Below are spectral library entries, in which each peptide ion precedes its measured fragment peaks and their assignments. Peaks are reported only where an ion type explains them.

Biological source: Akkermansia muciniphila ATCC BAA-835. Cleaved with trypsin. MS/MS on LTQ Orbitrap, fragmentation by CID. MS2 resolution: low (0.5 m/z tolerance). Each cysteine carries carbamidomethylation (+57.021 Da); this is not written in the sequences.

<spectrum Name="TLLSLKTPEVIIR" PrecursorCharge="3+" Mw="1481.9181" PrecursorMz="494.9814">
<mzs>187.2 379.4 578.2 626.1 635.0 726.5</mzs>
<intensities>8 7 10 9 100 7</intensities>
<assignment>"a2" "b7²⁺" "y10²⁺" "y11-H2O²⁺" "y11²⁺" "y6"</assignment>
</spectrum>
Match confidence: 99%